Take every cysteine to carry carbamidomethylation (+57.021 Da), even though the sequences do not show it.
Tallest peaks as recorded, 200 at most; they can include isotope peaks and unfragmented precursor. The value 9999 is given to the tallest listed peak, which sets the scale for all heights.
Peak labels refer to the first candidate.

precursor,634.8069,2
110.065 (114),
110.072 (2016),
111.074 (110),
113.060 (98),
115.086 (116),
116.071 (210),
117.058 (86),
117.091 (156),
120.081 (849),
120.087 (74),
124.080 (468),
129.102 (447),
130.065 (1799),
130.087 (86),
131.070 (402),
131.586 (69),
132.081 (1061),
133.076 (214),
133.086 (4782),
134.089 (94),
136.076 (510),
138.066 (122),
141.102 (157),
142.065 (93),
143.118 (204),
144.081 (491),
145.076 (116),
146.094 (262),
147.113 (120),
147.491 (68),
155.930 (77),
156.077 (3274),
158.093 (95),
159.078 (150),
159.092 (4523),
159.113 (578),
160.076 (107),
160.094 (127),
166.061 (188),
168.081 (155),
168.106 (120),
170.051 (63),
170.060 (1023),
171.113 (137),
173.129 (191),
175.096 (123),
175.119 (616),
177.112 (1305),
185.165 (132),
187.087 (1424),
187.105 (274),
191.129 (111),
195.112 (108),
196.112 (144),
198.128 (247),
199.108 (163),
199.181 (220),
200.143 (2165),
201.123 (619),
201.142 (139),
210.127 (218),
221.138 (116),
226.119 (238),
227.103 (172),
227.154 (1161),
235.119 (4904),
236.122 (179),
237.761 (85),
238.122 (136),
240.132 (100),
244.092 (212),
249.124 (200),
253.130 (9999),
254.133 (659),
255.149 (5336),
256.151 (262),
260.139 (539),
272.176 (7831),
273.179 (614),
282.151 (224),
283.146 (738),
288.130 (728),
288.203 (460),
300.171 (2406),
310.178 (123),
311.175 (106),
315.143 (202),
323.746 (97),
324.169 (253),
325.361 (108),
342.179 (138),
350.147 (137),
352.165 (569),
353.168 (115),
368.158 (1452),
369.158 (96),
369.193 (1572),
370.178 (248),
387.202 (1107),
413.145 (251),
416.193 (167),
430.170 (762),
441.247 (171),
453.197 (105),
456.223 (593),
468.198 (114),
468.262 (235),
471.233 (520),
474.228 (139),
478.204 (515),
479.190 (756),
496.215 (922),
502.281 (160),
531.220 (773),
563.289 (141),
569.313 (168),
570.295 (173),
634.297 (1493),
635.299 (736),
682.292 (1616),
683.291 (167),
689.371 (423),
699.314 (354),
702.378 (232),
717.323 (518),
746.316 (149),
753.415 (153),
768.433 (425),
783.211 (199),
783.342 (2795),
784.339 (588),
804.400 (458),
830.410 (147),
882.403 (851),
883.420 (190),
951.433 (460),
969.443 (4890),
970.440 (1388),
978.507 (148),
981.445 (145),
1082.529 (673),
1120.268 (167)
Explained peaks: 156.077 is y1, 253.130 is y2, 368.158 is y3, 496.215 is y4, 682.292 is y5, 783.342 is y6, 882.403 is y7, 969.443 is y8, 1082.529 is y9, 300.171 is b2, 387.202 is b3, 138.066 is y1-H2O, 235.119 is y2-H2O, 350.147 is y3-H2O, 478.204 is y4-H2O, 479.190 is y4-NH3, 951.433 is y8-H2O, 369.193 is b3-H2O, 468.262 is b4-H2O, 569.313 is b5-H2O, 272.176 is a2, 173.129 is int. LS-CO, 201.123 is int. LS, 244.092 is int. QD, 315.143 is int. WQ, 416.193 is int. TWQ, 430.170 is int. WQD, 531.220 is int. TWQD, 110.072 is imm. H, 159.092 is imm. W, 111.074 is imm. H 13C, 160.094 is imm. W 13C, 236.122 is y2-H2O 13C, 254.133 is y2 13C, 273.179 is a2 13C, 369.158 is y3 13C, 683.291 is y5 13C, 784.339 is y6 13C, 970.440 is y8 13C
Top candidate: WLSVTWQDPH, 0.99
Mods: none
Molecular formula: C60H81N15O16
Calculated mass: 1267.5986 Da
Explained intensity: 58%
Bonds covered: 9 of 9
Source protein: Interleukin-6 receptor subunit alpha (IL6R, P08887)
Protein positions: 233-242
Protein's organism: Homo sapiens
Residues the ladder does not order: none

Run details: The origin of the sample is Homo sapiens. Fragmentation was carried out by HCD.